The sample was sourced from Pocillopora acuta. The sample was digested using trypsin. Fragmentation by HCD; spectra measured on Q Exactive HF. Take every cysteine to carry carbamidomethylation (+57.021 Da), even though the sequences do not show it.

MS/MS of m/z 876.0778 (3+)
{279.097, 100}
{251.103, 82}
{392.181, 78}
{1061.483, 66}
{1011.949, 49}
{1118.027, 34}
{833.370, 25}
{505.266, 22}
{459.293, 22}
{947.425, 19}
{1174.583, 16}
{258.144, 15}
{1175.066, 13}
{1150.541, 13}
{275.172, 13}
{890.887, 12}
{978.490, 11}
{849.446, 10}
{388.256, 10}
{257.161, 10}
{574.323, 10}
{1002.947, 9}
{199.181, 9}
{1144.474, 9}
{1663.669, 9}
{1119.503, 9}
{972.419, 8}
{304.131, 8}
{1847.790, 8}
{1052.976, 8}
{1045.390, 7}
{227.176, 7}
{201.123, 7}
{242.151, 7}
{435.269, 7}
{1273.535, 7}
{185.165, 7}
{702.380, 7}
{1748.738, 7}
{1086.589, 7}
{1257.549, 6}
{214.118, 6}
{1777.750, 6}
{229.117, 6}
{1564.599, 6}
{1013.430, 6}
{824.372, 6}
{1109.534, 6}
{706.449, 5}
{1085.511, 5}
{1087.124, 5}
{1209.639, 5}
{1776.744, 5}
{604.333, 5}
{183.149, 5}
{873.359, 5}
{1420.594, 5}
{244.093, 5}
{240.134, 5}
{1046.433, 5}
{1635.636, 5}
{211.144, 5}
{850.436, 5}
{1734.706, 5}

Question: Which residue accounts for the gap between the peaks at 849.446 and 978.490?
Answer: The spacing of 129.044 matches glutamate (E), whose residue mass is 129.043.

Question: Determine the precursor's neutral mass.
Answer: Result 2625.212 Da; calc: (m/z − 1.00728) × 3.

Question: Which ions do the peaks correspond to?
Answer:
275.172 → y2
388.256 → y3
459.293 → y4
574.323 → y5
702.380 → y6
849.446 → y7
978.490 → y8
1150.541 → y10
833.370 → y14^2+
890.887 → y15^2+
947.425 → y16^2+
1011.949 → y17^2+
1061.483 → y18^2+
1118.027 → y19^2+
279.097 → b2
392.181 → b3
505.266 → b4
604.333 → b5
257.161 → y2-H2O
258.144 → y2-NH3
824.372 → y14-H2O^2+
1002.947 → y17-H2O^2+
1052.976 → y18-NH3^2+
251.103 → a2
199.181 → internal LL-CO
201.123 → internal VE-CO
227.176 → internal LL
229.117 → internal VE
242.151 → internal LQ
244.093 → internal QD

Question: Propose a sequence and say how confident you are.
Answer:
- DYLLVELDERDDGDEFQDALQK [confident, 99%]

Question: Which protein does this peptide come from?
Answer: Glutaredoxin-2, mitochondrial (pdam_00015247, A0A3M6UI22, Pocillopora damicornis), residues 74 to 95.